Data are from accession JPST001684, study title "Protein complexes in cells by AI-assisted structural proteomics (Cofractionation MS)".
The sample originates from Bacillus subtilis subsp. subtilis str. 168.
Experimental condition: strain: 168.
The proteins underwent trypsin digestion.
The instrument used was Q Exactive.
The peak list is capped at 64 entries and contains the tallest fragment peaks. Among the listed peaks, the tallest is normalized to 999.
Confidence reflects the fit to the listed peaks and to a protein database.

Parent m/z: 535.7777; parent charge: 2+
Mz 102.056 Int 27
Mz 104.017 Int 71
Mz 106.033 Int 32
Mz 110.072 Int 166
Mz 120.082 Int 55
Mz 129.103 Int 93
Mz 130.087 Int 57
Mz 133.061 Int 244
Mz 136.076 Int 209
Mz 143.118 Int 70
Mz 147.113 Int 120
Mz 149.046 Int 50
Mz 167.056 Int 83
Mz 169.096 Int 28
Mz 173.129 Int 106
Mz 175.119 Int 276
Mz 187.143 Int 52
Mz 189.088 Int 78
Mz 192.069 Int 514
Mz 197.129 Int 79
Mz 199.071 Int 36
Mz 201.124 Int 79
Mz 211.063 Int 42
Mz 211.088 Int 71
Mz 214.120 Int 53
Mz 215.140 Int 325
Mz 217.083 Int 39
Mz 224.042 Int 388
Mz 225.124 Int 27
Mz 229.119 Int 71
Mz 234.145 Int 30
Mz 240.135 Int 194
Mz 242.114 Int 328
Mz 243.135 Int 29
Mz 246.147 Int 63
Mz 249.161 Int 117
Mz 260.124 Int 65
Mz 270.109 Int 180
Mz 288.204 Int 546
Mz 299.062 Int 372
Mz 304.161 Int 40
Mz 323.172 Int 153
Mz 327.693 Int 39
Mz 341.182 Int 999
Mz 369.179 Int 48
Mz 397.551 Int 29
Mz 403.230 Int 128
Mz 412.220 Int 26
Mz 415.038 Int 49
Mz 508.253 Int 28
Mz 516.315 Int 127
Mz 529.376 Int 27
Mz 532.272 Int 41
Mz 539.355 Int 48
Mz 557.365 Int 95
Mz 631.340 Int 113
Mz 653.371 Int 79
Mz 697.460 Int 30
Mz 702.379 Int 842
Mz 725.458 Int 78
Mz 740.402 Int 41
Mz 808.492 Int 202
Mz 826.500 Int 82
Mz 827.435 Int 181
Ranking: {"TN[Ammonia-loss]AVAVEDLR": 0.70}
Neutral mass: 1069.541 Da
Peaks accounted for:
- y1, 175.119
- y2, 288.204
- y3, 403.230
- y4, 532.272
- y5, 631.340
- y6, 702.379
- b2, 199.071
- b3, 270.109
- b4, 369.179
- a3, 242.114
- a4, 341.182
- imm E, 102.056